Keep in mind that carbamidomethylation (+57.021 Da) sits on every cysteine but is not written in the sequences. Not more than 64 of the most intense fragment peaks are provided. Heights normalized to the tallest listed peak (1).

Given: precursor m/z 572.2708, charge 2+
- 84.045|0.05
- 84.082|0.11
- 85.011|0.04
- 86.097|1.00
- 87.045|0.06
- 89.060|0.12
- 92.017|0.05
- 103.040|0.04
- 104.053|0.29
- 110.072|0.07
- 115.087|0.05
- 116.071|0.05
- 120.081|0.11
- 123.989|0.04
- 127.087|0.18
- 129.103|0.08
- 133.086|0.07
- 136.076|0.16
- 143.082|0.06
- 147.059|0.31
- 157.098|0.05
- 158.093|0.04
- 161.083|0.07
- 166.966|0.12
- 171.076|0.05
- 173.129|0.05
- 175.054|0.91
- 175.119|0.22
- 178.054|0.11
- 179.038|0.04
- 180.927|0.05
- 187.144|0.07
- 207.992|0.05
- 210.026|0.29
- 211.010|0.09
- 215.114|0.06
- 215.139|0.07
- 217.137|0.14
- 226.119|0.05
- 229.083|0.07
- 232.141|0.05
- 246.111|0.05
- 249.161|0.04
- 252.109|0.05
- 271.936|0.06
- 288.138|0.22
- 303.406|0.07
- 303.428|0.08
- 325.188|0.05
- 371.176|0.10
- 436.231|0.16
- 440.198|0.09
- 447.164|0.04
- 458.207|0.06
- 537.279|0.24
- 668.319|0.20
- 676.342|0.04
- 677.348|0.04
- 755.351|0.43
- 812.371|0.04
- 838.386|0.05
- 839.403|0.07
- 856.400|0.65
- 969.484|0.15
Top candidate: [Carbamyl]-MITSMTGFGR, probability 85%
Molecular formula: C47H78N14O15S2 | Share of listed intensity explained: 63% | Bonds covered: 8 of 9 | From protein: Stress-induced protein (NITINOP_2785, A0A0S4KWK2) | Protein positions: 1-10 | Species: Candidatus Nitrospira | Order not shown by the fragments: G7-F8
Identified fragments:
86.10 → imm L/I
104.05 → imm M
120.08 → imm F
147.06 → a1
158.09 → y1-NH3
175.05 → b1
175.12 → y1
187.14 → int(IT-CO)
215.11 → y2-NH3
215.14 → int(IT)
232.14 → y2
288.14 → b2
371.18 → b3-H2O
436.23 → y4
458.21 → b4-H2O
537.28 → y5
668.32 → y6
755.35 → y7
838.39 → y8-H2O
856.40 → y8
969.48 → y9

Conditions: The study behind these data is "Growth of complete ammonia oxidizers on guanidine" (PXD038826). Source organism: Candidatus Nitrospira inopinata. Cleavage enzyme: trypsin. Mass spectrometer: Q Exactive HF. Fragmentation method: HCD.